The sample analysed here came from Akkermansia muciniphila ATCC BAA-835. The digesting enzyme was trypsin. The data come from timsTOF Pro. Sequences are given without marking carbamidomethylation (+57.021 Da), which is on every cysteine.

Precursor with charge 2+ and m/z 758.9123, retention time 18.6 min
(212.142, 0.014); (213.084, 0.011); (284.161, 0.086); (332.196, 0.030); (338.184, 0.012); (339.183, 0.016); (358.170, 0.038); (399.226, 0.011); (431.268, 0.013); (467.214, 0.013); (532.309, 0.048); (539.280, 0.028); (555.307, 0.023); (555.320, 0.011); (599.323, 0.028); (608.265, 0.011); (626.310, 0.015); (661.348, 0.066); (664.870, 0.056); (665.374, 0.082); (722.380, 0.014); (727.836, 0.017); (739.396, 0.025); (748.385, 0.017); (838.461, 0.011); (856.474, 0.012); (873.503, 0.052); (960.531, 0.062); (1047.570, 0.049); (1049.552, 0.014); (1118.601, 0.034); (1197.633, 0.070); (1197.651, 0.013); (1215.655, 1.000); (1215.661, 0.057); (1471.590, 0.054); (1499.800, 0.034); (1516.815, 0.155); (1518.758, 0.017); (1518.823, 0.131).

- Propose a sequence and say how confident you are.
  TSLPASSLVETVANK - 99%

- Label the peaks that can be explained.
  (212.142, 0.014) unassigned; (213.084, 0.011) unassigned; (284.161, 0.086) b3-H2O; (332.196, 0.030) y3; (338.184, 0.012) unassigned; (339.183, 0.016) unassigned; (358.170, 0.038) unassigned; (399.226, 0.011) b4; (431.268, 0.013) y4; (467.214, 0.013) unassigned; (532.309, 0.048) y5; (539.280, 0.028) b6-H2O; (555.307, 0.023) unassigned; (555.320, 0.011) unassigned; (599.323, 0.028) y12-H2O++; (608.265, 0.011) unassigned; (626.310, 0.015) b7-H2O; (661.348, 0.066) y6; (664.870, 0.056) y13++; (665.374, 0.082) y13++ isotope; (722.380, 0.014) unassigned; (727.836, 0.017) unassigned; (739.396, 0.025) b8-H2O; (748.385, 0.017) unassigned; (838.461, 0.011) b9-H2O; (856.474, 0.012) b9; (873.503, 0.052) y8; (960.531, 0.062) y9; (1047.570, 0.049) y10; (1049.552, 0.014) unassigned; (1118.601, 0.034) y11; (1197.633, 0.070) unassigned; (1197.651, 0.013) y12-H2O; (1215.655, 1.000) unassigned; (1215.661, 0.057) y12; (1471.590, 0.054) unassigned; (1499.800, 0.034) unassigned; (1516.815, 0.155) precursor; (1518.758, 0.017) unassigned; (1518.823, 0.131) unassigned.

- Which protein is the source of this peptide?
  Regulatory protein GntR HTH (Amuc_1673, B2UM47), residues 2 to 16.

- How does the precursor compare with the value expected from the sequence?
  By calculation the m/z is 758.9145, which means an error of -2.9 ppm.

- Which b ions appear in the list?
  b4 and b9.

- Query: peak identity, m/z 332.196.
  The m/z 332.196 peak is y3, meaning the last 3 residues (ANK), charge 1+.